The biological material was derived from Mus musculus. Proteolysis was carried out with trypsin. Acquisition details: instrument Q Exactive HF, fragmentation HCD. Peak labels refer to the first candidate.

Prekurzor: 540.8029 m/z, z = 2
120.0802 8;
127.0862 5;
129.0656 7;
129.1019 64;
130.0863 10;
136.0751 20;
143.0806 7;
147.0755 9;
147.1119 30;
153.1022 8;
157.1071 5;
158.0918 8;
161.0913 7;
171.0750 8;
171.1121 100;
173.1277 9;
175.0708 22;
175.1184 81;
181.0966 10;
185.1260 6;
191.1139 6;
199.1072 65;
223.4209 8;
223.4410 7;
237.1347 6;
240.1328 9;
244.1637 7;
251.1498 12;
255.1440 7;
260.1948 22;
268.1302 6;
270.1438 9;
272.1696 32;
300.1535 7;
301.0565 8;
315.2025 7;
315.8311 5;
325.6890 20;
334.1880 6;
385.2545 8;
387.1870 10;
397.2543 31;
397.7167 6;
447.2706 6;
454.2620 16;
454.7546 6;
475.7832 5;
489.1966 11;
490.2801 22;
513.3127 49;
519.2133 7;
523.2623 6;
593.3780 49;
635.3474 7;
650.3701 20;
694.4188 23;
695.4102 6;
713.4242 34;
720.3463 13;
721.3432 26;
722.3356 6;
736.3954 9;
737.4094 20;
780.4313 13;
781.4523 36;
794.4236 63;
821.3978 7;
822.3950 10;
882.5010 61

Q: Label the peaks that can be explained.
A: y(1) 147.11, y(2) 260.19, y(3) 397.25, y(5) 593.38, y(6) 694.42, y(7) 781.45, y(8) 882.50, y(9)++ 490.28, b(2) 199.11, b(3) 300.15, b(4) 387.19, y(1)-H2O 129.10, y(1)-NH3 130.09, b(2)-H2O 181.10, a(2) 171.11, internal PVH 334.19, internal PVHL 447.27

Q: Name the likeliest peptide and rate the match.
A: TPTSTPVHLK [99%]

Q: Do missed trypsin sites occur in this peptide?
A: No missed cleavages.

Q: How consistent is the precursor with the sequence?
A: Calculated m/z: 540.8060; error: -5.8 ppm.

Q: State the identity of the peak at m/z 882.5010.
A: At m/z 882.5010 the ion is y(8), which denotes the last 8 residues (TSTPVHLK), charge 1+.